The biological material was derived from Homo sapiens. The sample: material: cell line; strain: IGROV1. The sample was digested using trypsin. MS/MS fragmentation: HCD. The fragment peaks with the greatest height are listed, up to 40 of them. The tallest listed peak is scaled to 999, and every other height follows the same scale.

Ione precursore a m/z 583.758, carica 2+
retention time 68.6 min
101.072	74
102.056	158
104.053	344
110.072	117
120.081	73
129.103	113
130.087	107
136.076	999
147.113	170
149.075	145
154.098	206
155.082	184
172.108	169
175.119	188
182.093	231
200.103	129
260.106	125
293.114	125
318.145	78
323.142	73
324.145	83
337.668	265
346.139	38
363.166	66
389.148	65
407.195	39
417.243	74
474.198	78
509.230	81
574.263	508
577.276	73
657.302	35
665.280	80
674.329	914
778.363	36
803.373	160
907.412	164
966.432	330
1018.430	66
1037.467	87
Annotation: y1 +R at 175.119, y3 +LE at 417.243, y4 +C[Carbamidomethyl] at 577.276, y5 +P at 674.329, y5(2+) at 337.668, y6 +E at 803.373, y7 +Y at 966.432, y8 +A at 1037.467, b2 +QA at 200.103, b3 +Y at 363.166, y5-NH3 at 657.302, b2-H2O at 182.093, b3-NH3 at 346.139, b4-H2O at 474.198, a1 at 101.072, a2 at 172.108, p-H2O(2+) at 574.263, internal YE at 293.114, immonium E at 102.056, immonium Y at 136.076
ID: QAYEPC[Carbamidomethyl]LER picked at isotope +1 (90%)
PTMs: carbamidomethylation on C6; Calculated monoisotopic mass: 1164.5234 Da; Cleavages seen: 7 of 8; Source protein: Unconventional myosin-Ib (MYO1B, O43795); Location: 636-644